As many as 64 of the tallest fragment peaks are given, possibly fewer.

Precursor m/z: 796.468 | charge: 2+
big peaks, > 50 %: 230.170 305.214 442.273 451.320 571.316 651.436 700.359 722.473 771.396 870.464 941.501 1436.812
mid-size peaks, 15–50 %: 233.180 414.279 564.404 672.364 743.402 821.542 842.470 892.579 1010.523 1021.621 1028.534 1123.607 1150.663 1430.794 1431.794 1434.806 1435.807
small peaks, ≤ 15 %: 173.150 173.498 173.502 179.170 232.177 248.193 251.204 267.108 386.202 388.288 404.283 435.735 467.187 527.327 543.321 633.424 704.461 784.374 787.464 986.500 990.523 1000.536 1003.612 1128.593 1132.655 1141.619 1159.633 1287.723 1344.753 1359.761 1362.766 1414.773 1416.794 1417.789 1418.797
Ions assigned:
451.320	y1
564.404	y2
651.436	y3
722.473	y4
821.542	y5
892.579	y6
1021.621	y7
1150.663	y8
442.273	b1
571.316	b2
700.359	b3
771.396	b4
386.202	b4++
870.464	b5
435.735	b5++
941.501	b6
1028.534	b7
1141.619	b8
633.424	y3-H2O
704.461	y4-H2O
1003.612	y7-H2O
1132.655	y8-H2O
1010.523	b7-H2O
1123.607	b8-H2O
414.279	a1
543.321	a2
672.364	a3
743.402	a4
842.470	a5
1000.536	a7
787.464	parent-H2O++
305.214	tag ion
What it could be:
1. (tmtpro)-HEEAVASLK(tmtpro) (99%)
PTMs: a TMTpro tag on the N-terminus and a TMTpro tag on K9
Molecular formula: C58[13C]14H120N14[15N]4O21
Calculated mass: 1590.9227 Da
Explained intensity: 70%
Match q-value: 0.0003
Protein's organism: Rattus norvegicus
Measured neutral mass: 1590.921 Da

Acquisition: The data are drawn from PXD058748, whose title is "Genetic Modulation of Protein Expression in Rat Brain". The sample analysed here came from Rattus norvegicus. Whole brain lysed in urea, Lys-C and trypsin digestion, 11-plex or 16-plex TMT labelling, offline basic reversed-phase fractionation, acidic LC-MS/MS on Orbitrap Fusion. Conditions of this sample: material: whole brain. Cleaved with trypsin. These are HCD spectra acquired on Orbitrap Fusion.